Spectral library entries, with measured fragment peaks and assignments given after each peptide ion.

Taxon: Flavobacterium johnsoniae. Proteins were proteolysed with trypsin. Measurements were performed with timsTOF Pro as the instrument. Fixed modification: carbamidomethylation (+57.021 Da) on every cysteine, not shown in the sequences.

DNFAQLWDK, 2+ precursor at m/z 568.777
230.077 12 b2
231.095 16
234.122 8
249.123 8
262.138 10 y2
272.161 10
316.183 8
334.136 8
334.657 9
345.188 14
357.175 22
360.121 8 b3-NH3
361.152 8
374.184 10
377.145 21 b3
387.190 12
390.206 25
403.165 11
403.178 7
413.181 7
431.150 10 b4-NH3
435.197 10
448.216 40 y3
453.215 32
454.024 8
458.204 9
465.206 8
467.741 8
476.193 7
476.297 8
484.240 10
491.245 8
494.282 7
501.210 8
502.749 7
505.236 88
506.655 12
518.226 12
536.253 10
546.229 7
547.244 7
547.273 8
560.229 7
560.762 12
561.300 61 y4
565.254 15
572.295 7
574.300 7
576.222 19
579.785 12
586.284 16
589.344 6
599.305 12
614.303 8
620.275 9
622.324 7
627.811 7
628.275 9
631.307 30
638.301 6
655.267 7
666.355 7
668.301 52
668.380 10
671.360 6
672.308 7
672.334 51 y5-NH3
674.305 9
680.396 7
689.319 22 b6
689.358 45 y5
689.375 15
703.291 9
726.359 9
734.890 14
737.394 9
740.344 21
744.390 9
752.000 8
760.394 100 y6
761.278 6
762.357 9
769.386 8
769.417 10
775.416 11
778.359 9
778.382 29
779.318 7
796.355 60
796.388 19
824.392 8
856.423 7
876.400 8
885.400 6
907.439 41
907.461 69 y7
1006.385 7
1014.474 12
1031.483 31
1056.508 9
Assignment confidence: highly likely

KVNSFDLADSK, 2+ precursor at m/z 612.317
234.146 3 y2
265.141 2
307.173 1
325.172 1
325.186 1 b3-NH3
328.157 2
338.201 2
349.168 1 y3
394.200 3 b7-NH3++
401.250 1 a4
429.242 1 b4
433.207 1 y8-NH3++
531.770 1
533.295 3 y5
538.757 1
562.278 1
573.250 1
578.810 1
579.827 2
603.308 2 precursor-H2O++
603.324 1
603.804 9 precursor-NH3++
604.297 2
604.772 2
605.309 1
614.311 1
620.299 2
649.322 1
650.283 1
657.190 1
678.270 1
691.342 2 b6
742.391 1
746.435 1
747.426 2
748.392 2
782.363 1
787.393 1 b7-NH3
795.394 6 y7
804.435 1 b7
818.397 1
875.464 4 b8
882.417 7 y8
918.488 1
956.425 1
972.471 1 b9-H2O
972.529 1
979.440 2 y9-NH3
990.494 11 b9
996.466 15 y9
1095.541 5 y10
1188.580 4
1223.627 100 precursor
1225.667 3
Assignment confidence: almost certain